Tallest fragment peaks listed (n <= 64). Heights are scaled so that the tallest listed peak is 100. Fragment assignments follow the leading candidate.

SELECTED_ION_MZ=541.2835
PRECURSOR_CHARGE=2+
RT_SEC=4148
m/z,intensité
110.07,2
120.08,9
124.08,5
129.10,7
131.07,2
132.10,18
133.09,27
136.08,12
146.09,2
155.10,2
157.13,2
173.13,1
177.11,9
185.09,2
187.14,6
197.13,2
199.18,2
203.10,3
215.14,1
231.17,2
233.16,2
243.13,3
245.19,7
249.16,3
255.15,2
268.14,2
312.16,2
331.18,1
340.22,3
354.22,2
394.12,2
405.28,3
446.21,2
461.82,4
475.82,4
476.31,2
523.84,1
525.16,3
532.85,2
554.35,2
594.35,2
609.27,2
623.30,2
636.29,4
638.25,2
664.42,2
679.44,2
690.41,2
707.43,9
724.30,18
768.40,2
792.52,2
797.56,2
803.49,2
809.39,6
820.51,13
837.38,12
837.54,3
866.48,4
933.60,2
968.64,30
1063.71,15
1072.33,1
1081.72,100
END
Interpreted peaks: 132.10 y1 +L; 245.19 y2 +L; 331.18 b3 +KAM; 446.21 b4 +D; 609.27 b5 +Y; 724.30 b6 +D; 837.38 b7 +L; 809.39 a7; 136.08 Imm-Y
Match: KAMDYDLLL
Certainty: confident
Modified residues: none
Elemental formula: C49H80N10O15S
Theoretical neutral mass: 1080.5525 Da
Share of listed intensity explained: 19%
Cleavages seen: 6 of 8
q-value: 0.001
From protein: Laminin subunit beta-2 (LAMB2, P55268)
Position in protein: 617-625
Species: Homo sapiens
Precursor neutral mass: 1080.552 Da

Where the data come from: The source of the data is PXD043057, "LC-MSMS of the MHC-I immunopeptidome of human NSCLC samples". Sample source (organism): Homo sapiens. The peptides were not produced by a protease digestion step. Mass spectrometer: orbitrap.